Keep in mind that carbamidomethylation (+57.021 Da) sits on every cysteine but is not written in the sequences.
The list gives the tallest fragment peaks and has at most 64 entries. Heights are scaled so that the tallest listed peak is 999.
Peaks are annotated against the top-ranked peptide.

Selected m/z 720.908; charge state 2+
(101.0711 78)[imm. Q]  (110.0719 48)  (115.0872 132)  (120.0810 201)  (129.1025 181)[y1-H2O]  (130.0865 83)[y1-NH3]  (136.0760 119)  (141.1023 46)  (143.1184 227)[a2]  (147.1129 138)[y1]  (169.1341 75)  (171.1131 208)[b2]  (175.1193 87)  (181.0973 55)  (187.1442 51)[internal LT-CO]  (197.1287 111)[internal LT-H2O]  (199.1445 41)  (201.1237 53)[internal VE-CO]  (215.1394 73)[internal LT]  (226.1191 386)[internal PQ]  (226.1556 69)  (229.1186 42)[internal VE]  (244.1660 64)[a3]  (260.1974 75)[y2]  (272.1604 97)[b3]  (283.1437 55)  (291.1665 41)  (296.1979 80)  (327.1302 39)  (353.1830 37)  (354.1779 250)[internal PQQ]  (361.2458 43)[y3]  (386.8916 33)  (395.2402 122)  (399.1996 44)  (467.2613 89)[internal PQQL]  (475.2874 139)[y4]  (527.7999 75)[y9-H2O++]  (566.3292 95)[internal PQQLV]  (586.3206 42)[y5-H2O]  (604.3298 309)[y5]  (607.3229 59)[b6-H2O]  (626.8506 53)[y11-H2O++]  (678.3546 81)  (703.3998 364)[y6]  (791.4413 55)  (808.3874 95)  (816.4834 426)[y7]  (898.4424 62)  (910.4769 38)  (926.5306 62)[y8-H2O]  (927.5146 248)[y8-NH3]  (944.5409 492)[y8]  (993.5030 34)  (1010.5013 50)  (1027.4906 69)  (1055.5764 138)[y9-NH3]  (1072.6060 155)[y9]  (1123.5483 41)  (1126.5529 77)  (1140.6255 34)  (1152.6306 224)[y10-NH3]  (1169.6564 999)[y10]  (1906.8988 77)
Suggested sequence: GLTPQQLVENTIK
ID confidence: high, 99%
Chemical formula: C63H109N17O21
Calculated mass: 1439.7984 Da
Matched intensity: 75%
Bonds covered: 11 of 12
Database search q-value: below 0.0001
Protein match: Mannonate dehydratase (uxuA, A0A0B7H3E3)
Position in protein: 136-148
Observed mass: 1439.801 Da
Order not fixed by the main ion series: G1-L2

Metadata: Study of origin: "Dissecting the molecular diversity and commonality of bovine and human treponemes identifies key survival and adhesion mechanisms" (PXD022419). Experimental condition: organism: Treponema phagedenis; material: cell pellet. For digestion, trypsin was used. Which instrument? Q Exactive.